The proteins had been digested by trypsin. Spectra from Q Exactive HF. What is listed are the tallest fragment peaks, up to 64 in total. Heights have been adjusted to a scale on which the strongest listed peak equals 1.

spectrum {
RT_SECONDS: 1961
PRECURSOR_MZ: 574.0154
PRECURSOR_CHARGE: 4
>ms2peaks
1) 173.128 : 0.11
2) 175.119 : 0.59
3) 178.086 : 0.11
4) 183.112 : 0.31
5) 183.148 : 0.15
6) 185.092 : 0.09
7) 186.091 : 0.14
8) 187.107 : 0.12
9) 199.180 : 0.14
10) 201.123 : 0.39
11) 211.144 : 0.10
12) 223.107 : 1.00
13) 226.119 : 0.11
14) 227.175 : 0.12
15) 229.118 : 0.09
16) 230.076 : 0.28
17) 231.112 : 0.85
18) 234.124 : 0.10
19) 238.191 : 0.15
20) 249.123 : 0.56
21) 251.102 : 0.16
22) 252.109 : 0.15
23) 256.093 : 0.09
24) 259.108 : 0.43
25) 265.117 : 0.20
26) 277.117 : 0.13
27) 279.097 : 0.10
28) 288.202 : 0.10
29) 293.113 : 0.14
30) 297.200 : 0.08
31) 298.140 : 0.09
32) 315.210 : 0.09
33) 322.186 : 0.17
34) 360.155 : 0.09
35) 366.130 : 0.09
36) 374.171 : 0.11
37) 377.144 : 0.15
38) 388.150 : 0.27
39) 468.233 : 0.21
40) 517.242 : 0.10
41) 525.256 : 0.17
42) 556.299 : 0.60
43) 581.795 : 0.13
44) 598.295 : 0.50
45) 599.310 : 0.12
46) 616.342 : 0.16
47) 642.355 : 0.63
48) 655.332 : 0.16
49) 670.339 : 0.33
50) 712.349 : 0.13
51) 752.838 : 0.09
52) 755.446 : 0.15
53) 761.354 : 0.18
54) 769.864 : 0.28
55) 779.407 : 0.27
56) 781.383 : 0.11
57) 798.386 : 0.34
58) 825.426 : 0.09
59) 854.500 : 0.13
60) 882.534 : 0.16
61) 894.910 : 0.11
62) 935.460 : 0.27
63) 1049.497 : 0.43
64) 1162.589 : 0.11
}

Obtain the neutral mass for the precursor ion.
2292.032 Da, calculated as (m/z − 1.00728) × 4.

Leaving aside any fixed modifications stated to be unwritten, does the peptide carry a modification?
None to report.

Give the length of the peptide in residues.
Residues: 18.

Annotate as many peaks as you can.
175.119 y1 +R
322.186 y2 +F
556.299 y4 +PH
670.339 y5 +N
798.386 y6 +Q
935.460 y7 +H
468.233 y7++
1049.497 y8 +N
525.256 y8++
1162.589 y9 +I
581.795 y9++
655.332 y10++ +F
712.349 y11++ +N
769.864 y12++ +D
894.910 y14++ +SY
277.117 b2 +EF
781.383 y6-NH3
761.354 y12-NH3++
259.108 b2-H2O
388.150 b3-H2O
249.123 a2
187.107 internal VS
201.123 internal EV-CO
223.107 internal SY-CO
229.118 internal EV
230.076 internal DN
251.102 internal SY
252.109 internal NH
279.097 internal YD
366.130 internal SYD
377.144 internal DNF

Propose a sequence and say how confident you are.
{"EFEVSYDNFINHQNPHFR": "very high, 99%"}